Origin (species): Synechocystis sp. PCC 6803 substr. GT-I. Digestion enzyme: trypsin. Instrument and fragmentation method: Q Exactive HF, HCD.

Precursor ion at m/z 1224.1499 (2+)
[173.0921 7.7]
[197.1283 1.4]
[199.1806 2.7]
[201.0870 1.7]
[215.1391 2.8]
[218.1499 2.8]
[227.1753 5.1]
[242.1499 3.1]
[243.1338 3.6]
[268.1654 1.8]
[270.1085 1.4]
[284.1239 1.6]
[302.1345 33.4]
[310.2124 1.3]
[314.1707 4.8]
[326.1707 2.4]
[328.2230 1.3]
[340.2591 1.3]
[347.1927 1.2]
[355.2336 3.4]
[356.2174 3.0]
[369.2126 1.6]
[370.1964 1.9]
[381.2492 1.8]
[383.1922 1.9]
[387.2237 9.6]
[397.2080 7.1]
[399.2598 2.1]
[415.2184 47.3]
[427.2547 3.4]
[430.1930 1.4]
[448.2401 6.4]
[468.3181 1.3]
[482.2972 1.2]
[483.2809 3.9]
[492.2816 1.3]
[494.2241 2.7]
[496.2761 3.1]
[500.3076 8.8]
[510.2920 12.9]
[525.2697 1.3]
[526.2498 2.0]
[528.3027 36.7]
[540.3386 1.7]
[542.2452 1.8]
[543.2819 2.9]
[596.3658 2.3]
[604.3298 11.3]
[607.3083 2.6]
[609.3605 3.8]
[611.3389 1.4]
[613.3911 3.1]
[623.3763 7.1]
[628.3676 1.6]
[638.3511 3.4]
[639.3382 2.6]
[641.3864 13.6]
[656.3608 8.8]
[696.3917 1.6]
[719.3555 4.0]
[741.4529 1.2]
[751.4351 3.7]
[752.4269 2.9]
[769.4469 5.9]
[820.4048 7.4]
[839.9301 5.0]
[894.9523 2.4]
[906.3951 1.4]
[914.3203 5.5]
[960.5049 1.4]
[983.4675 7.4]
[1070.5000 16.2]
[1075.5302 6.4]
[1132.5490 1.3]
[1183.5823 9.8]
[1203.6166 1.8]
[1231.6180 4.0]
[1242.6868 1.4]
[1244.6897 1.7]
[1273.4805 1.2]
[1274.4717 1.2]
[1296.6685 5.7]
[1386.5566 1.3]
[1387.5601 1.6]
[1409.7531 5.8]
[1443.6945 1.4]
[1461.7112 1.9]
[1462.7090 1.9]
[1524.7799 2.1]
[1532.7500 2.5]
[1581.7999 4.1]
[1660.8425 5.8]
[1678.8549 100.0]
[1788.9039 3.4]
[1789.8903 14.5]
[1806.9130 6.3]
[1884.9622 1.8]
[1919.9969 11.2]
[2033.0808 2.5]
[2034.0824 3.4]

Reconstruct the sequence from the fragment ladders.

Precursor record: m/z 1224.1499 | charge 2+ | neutral mass 2446.285 Da.

y series from the C-terminal end, starting value H2O + H+ (19.018):
y2 218.1499: +199.1321 = a gap that fits A + K (order open)
y3 347.1927: +129.0428 = E
y4 448.2401: +101.0474 = T
y(n) 604.3298: +156.0897 = a gap that fits R, or G + V (order open)
y(n) 719.3555: +115.0257 = D
y(n) 820.4048: +101.0493 = T
y(n) 983.4675: +163.0627 = Y
y(n) 1070.5000: +87.0325 = S
y(n) 1183.5823: +113.0823 = L/I
y(n) 1296.6685: +113.0862 = L/I
y(n) 1409.7531: +113.0846 = L/I
y(n) 1524.7799: +115.0268 = D
y(n) 1581.7999: +57.0200 = G
y(n) 1678.8549: +97.0550 = P
y(n) 1806.9130: +128.0581 = Q
y(n) 1919.9969: +113.0839 = L/I
y(n) 2033.0808: +113.0839 = L/I
Subtract the last y ion from the whole peptide (MH+): 414.21 = an unread stretch

Start at 1.007 (a proton) and follow the b series from the N-terminus:
b2 173.0921: +172.0848 = a gap that fits A + T (order open)
b3 302.1345: +129.0424 = E
b4 415.2184: +113.0839 = L/I
b5 528.3027: +113.0843 = L/I
b6 641.3864: +113.0837 = L/I
b7 769.4469: +128.0605 = Q

Putting the steps together: <gap 172.0848>ELLLQPGDLLLSYTD<gap 156.0897>TE<gap 199.1321>. This is not a full sequence. Mass does not tell L from I, so L stands for either.

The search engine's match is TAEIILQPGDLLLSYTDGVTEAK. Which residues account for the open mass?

172.0848 = TA (calculated 172.085)
156.0897 = GV (calculated 156.090)
199.1321 = AK (calculated 199.132)
Peptide mass: 2446.284 Da (calculated).

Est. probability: 0.99
Fragment matches: 218.1499 y2+, 347.1927 y3+, 448.2401 y4+, 604.3298 y6+, 719.3555 y7+, 820.4048 y8+, 983.4675 y9+, 1070.5000 y10+, 1183.5823 y11+, 1296.6685 y12+, 1409.7531 y13+, 1524.7799 y14+, 1581.7999 y15+, 1678.8549 y16+, 839.9301 y16++, 1806.9130 y17+, 1919.9969 y18+, 960.5049 y18++, 2033.0808 y19+, 173.0921 b2+, 302.1345 b3+, 415.2184 b4+, 528.3027 b5+, 641.3864 b6+, 769.4469 b7+, 1660.8425 y16-H2O+, 1788.9039 y17-H2O+, 1789.8903 y17-NH3+, 894.9523 y17-H2O++, 284.1239 b3-H2O+, 397.2080 b4-H2O+, 510.2920 b5-H2O+, 623.3763 b6-H2O+, 751.4351 b7-H2O+, 387.2237 a4+, 500.3076 a5+, 613.3911 a6+, 741.4529 a7+, 199.1806 internal II-CO, 201.0870 internal AE, 215.1391 internal EI-CO, 227.1753 internal II, 242.1499 internal LQ, 243.1338 internal EI, 270.1085 internal PGD, 314.1707 internal AEI, 340.2591 internal IIL, 355.2336 internal ILQ, 356.2174 internal EII, 383.1922 internal PGDL, 427.2547 internal AEII, 468.3181 internal IILQ, 496.2761 internal PGDLL, 609.3605 internal PGDLLL, 2034.0824 y19+ iso1